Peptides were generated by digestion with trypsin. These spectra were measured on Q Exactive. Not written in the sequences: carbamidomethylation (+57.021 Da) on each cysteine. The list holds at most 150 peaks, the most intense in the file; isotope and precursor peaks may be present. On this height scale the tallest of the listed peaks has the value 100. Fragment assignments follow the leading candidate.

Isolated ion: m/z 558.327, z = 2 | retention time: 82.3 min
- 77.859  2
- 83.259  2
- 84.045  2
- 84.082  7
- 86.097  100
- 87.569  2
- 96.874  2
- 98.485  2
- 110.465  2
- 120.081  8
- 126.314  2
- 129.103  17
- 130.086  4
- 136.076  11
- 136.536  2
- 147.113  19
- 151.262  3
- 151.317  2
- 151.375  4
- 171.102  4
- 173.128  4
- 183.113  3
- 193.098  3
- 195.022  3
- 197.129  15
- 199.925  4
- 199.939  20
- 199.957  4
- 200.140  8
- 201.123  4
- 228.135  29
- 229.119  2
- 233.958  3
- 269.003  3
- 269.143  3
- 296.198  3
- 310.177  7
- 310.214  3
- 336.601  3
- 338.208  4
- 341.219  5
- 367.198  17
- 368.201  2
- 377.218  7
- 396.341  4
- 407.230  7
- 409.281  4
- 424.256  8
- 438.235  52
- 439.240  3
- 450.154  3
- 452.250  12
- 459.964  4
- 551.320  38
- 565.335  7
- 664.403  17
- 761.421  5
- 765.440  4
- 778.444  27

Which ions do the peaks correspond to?
147.113: y1
310.177: y2
367.198: y3
438.235: y4
551.320: y5
664.403: y6
778.444: y7
338.208: b3
452.250: b4
565.335: b5
129.103: y1-H2O
130.086: y1-NH3
761.421: y7-NH3
84.045: a1
197.129: a2
310.214: a3
424.256: a4
200.140: internal LN-CO
228.135: internal LN
341.219: internal ILN
84.082: immonium K-NH3
86.097: immonium L/I
136.076: immonium Y
368.201: y3 isotope
439.240: y4 isotope

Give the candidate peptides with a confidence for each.
(pyro)-QILNILAGYK
Probability: 99%

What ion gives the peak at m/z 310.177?
m/z 310.177 represents y2, namely the last 2 residues (YK), charge 1+.

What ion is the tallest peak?
The peak at m/z 86.097 belongs to immonium L/I, i.e. the immonium ion of leucine or isoleucine.

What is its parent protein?
Uncharacterized protein (FUT82_07620, A0AAE6M7J0, Treponema phagedenis), residues 3 to 12; it is shared, with other genes numbering 1.